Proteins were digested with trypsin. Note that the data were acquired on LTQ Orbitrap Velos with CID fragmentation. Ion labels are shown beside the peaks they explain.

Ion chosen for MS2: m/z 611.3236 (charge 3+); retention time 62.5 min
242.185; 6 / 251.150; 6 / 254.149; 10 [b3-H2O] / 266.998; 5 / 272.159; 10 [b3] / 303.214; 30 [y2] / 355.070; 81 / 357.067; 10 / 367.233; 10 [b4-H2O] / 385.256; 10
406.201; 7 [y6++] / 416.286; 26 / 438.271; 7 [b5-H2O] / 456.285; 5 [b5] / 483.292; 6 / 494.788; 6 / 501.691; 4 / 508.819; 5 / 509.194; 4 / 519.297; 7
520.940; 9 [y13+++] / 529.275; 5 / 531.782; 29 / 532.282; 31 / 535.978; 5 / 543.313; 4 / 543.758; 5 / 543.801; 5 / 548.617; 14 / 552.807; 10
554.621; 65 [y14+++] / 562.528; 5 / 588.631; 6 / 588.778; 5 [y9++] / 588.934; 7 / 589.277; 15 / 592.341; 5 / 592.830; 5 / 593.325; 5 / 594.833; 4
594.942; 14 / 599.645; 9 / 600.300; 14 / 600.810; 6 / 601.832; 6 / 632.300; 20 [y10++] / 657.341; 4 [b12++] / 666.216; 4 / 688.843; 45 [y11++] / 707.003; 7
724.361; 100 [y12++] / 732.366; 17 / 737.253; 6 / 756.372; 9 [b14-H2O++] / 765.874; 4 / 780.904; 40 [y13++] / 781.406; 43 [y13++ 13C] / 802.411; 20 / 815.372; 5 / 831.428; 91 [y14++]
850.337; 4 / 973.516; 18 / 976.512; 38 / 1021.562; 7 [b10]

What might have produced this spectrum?
GITIAISHVEYETDKR, 99%